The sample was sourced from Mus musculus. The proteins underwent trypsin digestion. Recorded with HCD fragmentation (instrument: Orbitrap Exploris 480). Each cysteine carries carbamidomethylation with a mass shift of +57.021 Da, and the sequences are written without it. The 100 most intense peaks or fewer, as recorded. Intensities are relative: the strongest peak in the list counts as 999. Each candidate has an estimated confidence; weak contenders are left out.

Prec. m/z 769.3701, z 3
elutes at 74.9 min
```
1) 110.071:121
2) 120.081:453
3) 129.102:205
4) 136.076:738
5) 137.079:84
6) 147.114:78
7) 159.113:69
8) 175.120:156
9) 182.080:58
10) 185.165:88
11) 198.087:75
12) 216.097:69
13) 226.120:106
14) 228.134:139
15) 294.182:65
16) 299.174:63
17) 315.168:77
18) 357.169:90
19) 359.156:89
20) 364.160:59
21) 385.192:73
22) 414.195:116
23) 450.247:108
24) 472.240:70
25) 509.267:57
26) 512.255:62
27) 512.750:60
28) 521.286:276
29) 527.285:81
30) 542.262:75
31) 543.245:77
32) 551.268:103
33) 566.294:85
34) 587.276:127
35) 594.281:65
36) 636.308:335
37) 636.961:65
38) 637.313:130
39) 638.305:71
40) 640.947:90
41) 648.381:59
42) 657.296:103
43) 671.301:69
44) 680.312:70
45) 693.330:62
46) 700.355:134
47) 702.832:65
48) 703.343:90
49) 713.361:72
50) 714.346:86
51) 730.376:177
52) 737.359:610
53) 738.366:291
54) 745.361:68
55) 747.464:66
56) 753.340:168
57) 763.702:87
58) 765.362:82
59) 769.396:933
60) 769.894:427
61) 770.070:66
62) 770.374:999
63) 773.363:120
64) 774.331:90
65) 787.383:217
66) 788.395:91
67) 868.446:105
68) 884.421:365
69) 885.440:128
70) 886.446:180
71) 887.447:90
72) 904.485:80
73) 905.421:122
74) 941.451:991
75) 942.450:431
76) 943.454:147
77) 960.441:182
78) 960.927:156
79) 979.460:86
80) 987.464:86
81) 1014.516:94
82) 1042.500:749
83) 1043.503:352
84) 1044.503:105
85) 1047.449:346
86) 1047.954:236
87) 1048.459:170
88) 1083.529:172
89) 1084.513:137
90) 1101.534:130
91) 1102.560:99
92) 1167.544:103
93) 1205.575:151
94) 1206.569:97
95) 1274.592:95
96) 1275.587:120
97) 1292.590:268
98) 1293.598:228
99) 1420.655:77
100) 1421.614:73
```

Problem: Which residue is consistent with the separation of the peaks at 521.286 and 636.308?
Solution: A residue mass of 115.027, that of aspartate (D), matches the observed gap of 115.022.

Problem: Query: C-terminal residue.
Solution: R, that is, arginine.

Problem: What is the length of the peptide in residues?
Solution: Length: 20 residues.

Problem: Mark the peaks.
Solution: 175.120 y1, 450.247 y3, 521.286 y4, 636.308 y5, 737.359 y6, 884.421 y7, 941.451 y8, 1042.500 y9, 1205.575 y10, 1292.590 y11, 1420.655 y12, 359.156 b3, 472.240 b4, 587.276 b5, 700.355 b6, 787.383 b7, 886.446 b8, 1014.516 b9, 1101.534 b10, 551.268 b10(2+), 512.750 y9-H2O(2+), 594.281 y10-H2O(2+), 1274.592 y11-H2O, 1275.587 y11-NH3, 226.120 b2-H2O, 385.192 b7-H2O(2+), 868.446 b8-H2O, 1083.529 b10-H2O, 1084.513 b10-NH3, 542.262 b10-H2O(2+), 702.832 b13-H2O(2+), 763.702 precursor-NH3(3+), 198.087 int QS-H2O, 216.097 int QS, 228.134 int VQ, 315.168 int SVQ, 120.081 imm(F), 136.076 imm(Y), 137.079 imm(Y) M+1, 637.313 y5 M+1, 738.366 y6 M+1, 887.447 b8 M+1, 942.450 y8 M+1, 943.454 y8 M+2, 1043.503 y9 M+1, 1044.503 y9 M+2, 1206.569 y10 M+1, 1293.598 y11 M+1

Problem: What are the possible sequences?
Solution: DKDLDLSVQSYTGFTDAFQR
How sure: confident
Other candidates: n/a

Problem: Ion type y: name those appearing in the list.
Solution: y1, y3, y4, y5, y6, y7, y8, y9, y10, y11 and y12.